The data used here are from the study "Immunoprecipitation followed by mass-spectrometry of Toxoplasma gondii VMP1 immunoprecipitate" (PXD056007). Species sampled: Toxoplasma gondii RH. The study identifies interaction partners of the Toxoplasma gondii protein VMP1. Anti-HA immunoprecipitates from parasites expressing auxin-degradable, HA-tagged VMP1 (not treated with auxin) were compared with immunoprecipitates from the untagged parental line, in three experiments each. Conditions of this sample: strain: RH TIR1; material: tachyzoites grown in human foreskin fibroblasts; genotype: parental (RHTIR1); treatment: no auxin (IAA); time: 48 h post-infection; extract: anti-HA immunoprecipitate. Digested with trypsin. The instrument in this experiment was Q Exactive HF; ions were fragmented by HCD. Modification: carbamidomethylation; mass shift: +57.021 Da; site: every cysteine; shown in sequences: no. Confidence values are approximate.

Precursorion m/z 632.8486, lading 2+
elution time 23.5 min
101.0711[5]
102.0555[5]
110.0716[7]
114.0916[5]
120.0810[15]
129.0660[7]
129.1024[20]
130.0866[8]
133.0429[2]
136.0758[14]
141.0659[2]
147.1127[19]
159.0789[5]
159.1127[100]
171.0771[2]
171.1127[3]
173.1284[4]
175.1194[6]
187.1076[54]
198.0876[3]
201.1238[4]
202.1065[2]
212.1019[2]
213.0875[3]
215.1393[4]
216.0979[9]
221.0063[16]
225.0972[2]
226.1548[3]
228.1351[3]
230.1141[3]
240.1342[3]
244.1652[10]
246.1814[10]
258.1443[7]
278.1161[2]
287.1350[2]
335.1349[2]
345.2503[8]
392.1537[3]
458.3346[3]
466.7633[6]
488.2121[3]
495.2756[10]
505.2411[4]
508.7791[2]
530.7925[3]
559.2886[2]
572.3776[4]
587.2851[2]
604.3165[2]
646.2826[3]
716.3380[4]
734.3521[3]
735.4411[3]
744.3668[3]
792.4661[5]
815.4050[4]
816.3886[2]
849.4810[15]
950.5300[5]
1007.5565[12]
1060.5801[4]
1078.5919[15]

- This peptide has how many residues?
  Residues: 13.

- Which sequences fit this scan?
  #1 SVAGTGGYNIVVK - 99%

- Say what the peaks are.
    101.0711 int. AG-CO
  129.0660 int. AG
  129.1024 y1-H2O
  130.0866 y1-NH3
  136.0758 immonium Y
  147.1127 y1
  159.1127 a2
  171.1127 int. VA
  187.1076 b2
  198.0876 int. GTG-H2O
  212.1019 int. AGT-H2O
  216.0979 int. GTG
  228.1351 int. NI
  230.1141 int. AGT
  240.1342 b3-H2O
  246.1814 y2
  258.1443 b3
  278.1161 int. YN
  287.1350 int. AGTG
  335.1349 int. GYN
  345.2503 y3
  458.3346 y4
  466.7633 y9-H2O^2
  495.2756 y10-H2O^2
  530.7925 y11-H2O^2
  572.3776 y5
  735.4411 y6
  792.4661 y7
  849.4810 y8
  950.5300 y9
  1007.5565 y10
  1060.5801 y11-H2O
  1078.5919 y11

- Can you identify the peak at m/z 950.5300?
  That's y9 at m/z 950.5300, in other words the last 9 residues (TGGYNIVVK), charge 1+.

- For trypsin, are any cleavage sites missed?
  Missed cleavages: none.